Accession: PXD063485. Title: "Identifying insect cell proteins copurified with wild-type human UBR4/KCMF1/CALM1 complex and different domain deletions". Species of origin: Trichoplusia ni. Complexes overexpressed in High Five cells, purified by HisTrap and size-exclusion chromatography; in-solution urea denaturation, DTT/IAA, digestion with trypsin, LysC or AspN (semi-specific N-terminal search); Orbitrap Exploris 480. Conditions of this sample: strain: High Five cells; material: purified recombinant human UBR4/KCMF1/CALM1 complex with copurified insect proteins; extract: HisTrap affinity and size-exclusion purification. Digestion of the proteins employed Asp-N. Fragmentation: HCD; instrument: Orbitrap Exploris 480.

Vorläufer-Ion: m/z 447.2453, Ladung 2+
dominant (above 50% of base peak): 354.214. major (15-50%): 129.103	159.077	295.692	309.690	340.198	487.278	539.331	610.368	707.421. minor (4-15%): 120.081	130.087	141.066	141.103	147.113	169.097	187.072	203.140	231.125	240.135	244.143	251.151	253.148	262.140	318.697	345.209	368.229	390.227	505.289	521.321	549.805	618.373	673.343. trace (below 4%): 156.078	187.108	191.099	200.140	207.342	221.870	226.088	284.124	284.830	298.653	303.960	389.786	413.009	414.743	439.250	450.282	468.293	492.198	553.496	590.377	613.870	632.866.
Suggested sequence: DAPAAKHLA - 99%
PTMs: none | Elemental formula: C39H64N12O12 | Theoretical neutral mass: 892.4767 Da | Error: -0.7 ppm | Bonds covered: 6 of 8 | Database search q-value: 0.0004 | Organism: Trichoplusia ni | Observed mass: 892.476 Da | Residues whose order the peaks leave open: D1-A2, L8-A9
Assignments: 141.103 -> int AP-CO, 159.077 -> a(2), 169.097 -> int AP, 187.072 -> b(2), 200.140 -> int AK, 203.140 -> y(2), 240.135 -> int APA, 251.151 -> int HL, 284.124 -> b(3), 340.198 -> y(3), 354.214 -> y(7) 2+, 368.229 -> int PAAK, 450.282 -> y(4)-H2O, 468.293 -> y(4), 505.289 -> int PAAKH, 539.331 -> y(5), 610.368 -> y(6), 618.373 -> int PAAKHL, 673.343 -> b(7)-H2O, 707.421 -> y(7)